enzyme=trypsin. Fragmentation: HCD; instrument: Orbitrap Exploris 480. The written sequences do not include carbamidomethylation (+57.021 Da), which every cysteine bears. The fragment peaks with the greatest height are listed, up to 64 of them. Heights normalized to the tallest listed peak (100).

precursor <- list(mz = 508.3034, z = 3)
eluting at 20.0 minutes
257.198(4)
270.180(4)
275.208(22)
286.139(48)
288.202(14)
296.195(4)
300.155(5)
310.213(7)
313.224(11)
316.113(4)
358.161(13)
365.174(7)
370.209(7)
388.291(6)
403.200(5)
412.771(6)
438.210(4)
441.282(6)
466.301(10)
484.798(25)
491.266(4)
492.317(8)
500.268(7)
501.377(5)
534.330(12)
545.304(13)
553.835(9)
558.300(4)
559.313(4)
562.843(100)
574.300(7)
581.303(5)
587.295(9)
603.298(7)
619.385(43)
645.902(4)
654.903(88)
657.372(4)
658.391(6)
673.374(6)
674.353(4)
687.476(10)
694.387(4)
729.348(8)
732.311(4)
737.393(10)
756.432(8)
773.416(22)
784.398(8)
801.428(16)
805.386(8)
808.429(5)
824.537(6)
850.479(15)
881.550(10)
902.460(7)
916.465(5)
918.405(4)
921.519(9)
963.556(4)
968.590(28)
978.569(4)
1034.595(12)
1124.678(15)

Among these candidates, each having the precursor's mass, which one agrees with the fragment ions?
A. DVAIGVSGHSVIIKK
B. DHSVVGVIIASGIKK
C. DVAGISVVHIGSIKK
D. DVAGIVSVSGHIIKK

Result: A, DVAIGVSGHSVIIKK.

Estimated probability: 99%
Fragment matches:
275.21: y2
388.29: y3
501.38: y4
687.48: y6
824.54: y7
412.77: y7²⁺
881.55: y8
441.28: y8²⁺
968.59: y9
484.80: y9²⁺
534.33: y10²⁺
1124.68: y11
562.84: y11²⁺
619.39: y12²⁺
654.90: y13²⁺
286.14: b3
257.20: y2-H2O
553.84: y11-H2O²⁺
645.90: y13-H2O²⁺
270.18: int. IGV